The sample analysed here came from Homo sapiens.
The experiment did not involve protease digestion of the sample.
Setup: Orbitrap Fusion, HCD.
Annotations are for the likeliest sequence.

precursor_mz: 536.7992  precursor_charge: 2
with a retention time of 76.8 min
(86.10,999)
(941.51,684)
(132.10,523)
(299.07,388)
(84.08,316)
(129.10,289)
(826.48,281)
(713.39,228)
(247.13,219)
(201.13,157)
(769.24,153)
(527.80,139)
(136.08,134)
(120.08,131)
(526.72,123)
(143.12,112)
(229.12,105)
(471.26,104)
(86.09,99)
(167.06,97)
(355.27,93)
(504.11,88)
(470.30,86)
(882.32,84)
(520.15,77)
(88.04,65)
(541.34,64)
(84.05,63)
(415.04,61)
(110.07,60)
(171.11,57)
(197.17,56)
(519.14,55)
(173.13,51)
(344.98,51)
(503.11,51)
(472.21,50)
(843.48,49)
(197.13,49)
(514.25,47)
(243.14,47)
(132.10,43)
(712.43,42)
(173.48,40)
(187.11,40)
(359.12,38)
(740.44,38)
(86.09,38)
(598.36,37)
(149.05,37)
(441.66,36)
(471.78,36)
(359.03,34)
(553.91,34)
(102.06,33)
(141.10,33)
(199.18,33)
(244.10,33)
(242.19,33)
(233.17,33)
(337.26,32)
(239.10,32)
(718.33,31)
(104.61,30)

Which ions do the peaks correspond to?
Imm-K-NH3 = 84.08 | Imm-L/I = 86.10 | Imm-D = 88.04 | y1 = 132.10 | y2-H2O = 229.12 | b2 = 242.19 | DAG internal = 244.10 | y2 = 247.13 | b3-H2O = 337.26 | b3 = 355.27 | DAGD internal = 359.12 | b4 = 470.30 | b9^2 = 471.26 | y5-H2O = 514.25 | prec-H2O^2 = 527.80 | b5 = 541.34 | b6 = 598.36 | b7 = 713.39 | y7 = 718.33 | b8 = 826.48 | b9 = 941.51

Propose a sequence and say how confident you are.
KLLDAGDLDI
Probability correct: 99%

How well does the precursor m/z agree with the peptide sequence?
That is an error of +2.5 ppm, since the calculated m/z is 536.7979.

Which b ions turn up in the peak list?
b2, b3, b4, b5, b6, b7, b8 and b9.

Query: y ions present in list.
y1, y2 and y7.

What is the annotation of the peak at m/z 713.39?
Ion: b7. m/z: 713.39. Corresponds to the first 7 residues (KLLDAGD), charge 1+.